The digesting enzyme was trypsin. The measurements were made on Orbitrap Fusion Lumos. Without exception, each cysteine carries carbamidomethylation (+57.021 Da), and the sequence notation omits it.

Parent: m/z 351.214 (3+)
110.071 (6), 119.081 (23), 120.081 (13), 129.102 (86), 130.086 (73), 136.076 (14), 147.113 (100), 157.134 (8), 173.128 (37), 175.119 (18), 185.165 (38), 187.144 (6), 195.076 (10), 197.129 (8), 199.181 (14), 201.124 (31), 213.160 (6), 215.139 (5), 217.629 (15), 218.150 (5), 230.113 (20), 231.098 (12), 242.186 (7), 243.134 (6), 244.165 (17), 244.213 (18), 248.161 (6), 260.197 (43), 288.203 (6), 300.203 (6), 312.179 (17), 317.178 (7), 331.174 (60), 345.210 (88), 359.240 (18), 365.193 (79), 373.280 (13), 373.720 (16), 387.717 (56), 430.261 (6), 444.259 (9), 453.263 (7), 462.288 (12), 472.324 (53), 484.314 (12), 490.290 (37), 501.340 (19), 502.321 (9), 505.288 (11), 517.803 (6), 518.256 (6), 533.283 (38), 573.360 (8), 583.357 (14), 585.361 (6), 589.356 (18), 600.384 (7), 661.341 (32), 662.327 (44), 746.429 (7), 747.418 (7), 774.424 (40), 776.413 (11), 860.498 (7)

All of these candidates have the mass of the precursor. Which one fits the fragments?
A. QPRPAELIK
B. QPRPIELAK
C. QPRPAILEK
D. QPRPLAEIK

Answer: A

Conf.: 0.99
Interpreted peaks:
147.113  y1
260.197  y2
373.280  y3
187.144  y3++
502.321  y4
573.360  y5
462.288  y8++
453.263  b8++
129.102  y1-H2O
130.086  y1-NH3
242.186  y2-H2O
484.314  y4-H2O
365.193  b3-NH3
533.283  b5-NH3
661.341  b6-H2O
662.327  b6-NH3
331.174  b6-H2O++
774.424  b7-H2O
387.717  b7-H2O++
444.259  b8-H2O++
345.210  prec-H2O+++
215.139  internal EL-CO
243.134  internal EL